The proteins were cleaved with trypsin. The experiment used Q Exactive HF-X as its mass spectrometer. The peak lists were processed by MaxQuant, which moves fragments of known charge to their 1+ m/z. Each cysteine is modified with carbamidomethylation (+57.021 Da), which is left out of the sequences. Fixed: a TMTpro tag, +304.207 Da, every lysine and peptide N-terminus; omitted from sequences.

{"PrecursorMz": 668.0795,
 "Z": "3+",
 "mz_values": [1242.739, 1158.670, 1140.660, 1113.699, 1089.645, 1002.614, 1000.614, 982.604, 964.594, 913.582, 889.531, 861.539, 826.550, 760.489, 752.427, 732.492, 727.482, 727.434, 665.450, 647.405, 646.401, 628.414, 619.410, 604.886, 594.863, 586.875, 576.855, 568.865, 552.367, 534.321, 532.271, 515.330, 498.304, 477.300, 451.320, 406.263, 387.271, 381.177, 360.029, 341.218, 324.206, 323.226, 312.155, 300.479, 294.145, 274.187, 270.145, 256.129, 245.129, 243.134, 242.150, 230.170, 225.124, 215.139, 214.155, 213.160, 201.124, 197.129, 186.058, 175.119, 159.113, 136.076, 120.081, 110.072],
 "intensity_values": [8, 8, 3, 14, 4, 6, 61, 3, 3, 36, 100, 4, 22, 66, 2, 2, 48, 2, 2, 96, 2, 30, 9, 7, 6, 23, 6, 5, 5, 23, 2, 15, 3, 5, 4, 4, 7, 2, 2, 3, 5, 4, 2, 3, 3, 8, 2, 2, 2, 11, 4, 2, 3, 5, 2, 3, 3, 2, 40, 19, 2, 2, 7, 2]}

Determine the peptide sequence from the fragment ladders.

For the precursor at m/z 668.0795 in charge state 3+, the neutral mass is 2001.217 Da.

y series, C-terminal end first, starting from the mass of water plus a proton (19.018):
y1 175.119: +156.101 = R
y2 274.187: +99.068 = V
y3 387.271: +113.084 = L/I
y4 515.330: +128.059 = Q
y5 628.414: +113.084 = L/I
y6 727.482: +99.068 = V
y7 826.550: +99.068 = V
y8 913.582: +87.032 = S
y9 1000.614: +87.032 = S
y10 1113.699: +113.085 = L/I
y11 1242.739: +129.040 = E
Remaining mass between the last y ion and MH+: 759.48 = an unassigned stretch

From a start of one proton (1.007), the b ions read from the N-terminal end:
b1 406.263: +405.256 = T with the terminal +304.21
b2 477.300: +71.037 = A
b3 534.321: +57.021 = G
b4 647.405: +113.084 = L/I
b5 760.489: +113.084 = L/I
b6 889.531: +129.042 = E
b7 1002.614: +113.083 = L/I
b8 1089.645: +87.031 = S

It matches TAGLLELSSVVLQLVR, which is 2001.216 Da by calculation. The masses do not tell L from I, so that choice is not read from the ladders.

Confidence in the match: high
Annotation: 175.119 y1, 201.124 internal-LS, 213.160 internal-VL, 214.155 internal-LQ-CO, 215.139 internal-LE-CO, 225.124 internal-LE-H2O, 242.150 internal-LQ, 243.134 internal-LE, 274.187 y2, 341.218 internal-VLQ, 387.271 y3, 406.263 b1, 477.300 b2, 498.304 y4-NH3, 515.330 y4, 534.321 b3, 619.410 a4, 628.414 y5, 647.405 b4, 727.482 y6, 732.492 a5, 760.489 b5, 826.550 y7, 861.539 a6, 889.531 b6, 913.582 y8, 982.604 y9-H2O, 1000.614 y9, 1002.614 b7, 1089.645 b8, 1113.699 y10, 1158.670 b9-H2O, 1242.739 y11